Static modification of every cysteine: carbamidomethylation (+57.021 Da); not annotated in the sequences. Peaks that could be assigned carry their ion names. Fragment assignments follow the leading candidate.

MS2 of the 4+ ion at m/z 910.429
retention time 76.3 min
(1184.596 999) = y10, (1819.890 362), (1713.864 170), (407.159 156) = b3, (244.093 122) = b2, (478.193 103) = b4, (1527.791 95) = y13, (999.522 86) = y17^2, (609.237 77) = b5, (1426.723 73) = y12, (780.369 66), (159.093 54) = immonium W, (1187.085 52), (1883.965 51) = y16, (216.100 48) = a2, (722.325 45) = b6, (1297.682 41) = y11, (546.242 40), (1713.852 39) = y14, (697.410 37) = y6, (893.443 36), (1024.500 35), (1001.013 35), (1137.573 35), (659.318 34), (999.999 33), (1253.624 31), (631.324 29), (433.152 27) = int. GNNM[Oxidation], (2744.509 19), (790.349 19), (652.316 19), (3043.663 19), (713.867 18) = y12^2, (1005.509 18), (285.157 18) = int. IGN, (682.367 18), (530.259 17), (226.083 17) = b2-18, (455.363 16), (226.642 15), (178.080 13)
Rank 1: NEYAMIGNNM[Oxidation]ITCINGIWTELPMCVATHQLK, probability 0.90
Backbone bonds with an ion: 13 of 30; Source protein: Complement factor H-related protein 5 (CFHR5, Q9BXR6); Location: 299-329; Protein's organism: Homo sapiens; Precursor neutral mass: 3637.687 Da; Order not fixed by the main ion series: N1-E2, G7-I14, G16-I17, P22-V25, A26-K31

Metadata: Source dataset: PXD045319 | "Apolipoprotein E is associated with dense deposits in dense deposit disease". The sample analysed here came from Homo sapiens. Cleaved with trypsin.